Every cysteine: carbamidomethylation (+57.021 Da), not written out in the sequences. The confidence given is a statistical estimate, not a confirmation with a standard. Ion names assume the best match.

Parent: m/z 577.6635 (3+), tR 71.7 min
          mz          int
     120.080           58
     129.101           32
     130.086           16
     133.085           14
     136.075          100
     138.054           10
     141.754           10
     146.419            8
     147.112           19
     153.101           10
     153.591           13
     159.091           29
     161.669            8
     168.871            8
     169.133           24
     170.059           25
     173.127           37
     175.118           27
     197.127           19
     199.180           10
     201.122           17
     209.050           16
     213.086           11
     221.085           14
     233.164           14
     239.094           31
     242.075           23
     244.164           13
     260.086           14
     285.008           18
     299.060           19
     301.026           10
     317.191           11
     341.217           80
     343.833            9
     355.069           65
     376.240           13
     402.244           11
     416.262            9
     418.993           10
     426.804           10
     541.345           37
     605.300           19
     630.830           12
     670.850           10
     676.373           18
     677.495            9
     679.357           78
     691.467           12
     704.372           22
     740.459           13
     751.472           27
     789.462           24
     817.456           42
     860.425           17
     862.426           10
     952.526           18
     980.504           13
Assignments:
  129.10 y_1-H2O
  130.09 y_1-NH3
  136.08 Imm-Y
  147.11 y_1
  244.16 y_2
  341.22 y_3
  376.24 y_7^2+
  605.30 b_5
  676.37 a_6
  704.37 b_6
  751.47 y_7
  789.46 a_7
  817.46 b_7
  952.53 a_8
  980.50 b_8
First choice: YRIDGVLYPVLTPPK (secure, 99%)
Formula: C83H131N19O21 | Monoisotopic mass: 1729.9767 Da | Error: -4.6 ppm | Source protein: protein-secreting ATPase (gspE, A0A0K2GD48) | Protein positions: 257-271 | Residues the ladder does not order: Y1-G5, P9-T12

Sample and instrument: Derived from Nitrospira moscoviensis. Sample conditions: run type: fraction series; strain: M-1; genome: NZ_CP011801.1; material: cells; medium: NOB mineral salts medium with nitrite; setting: membrane bioreactor, steady state; extract: soluble protein fraction, high pH reversed-phase fractionated; fraction: high pH fraction 8. Digestion protease: trypsin. Acquisition instrument: Q Exactive.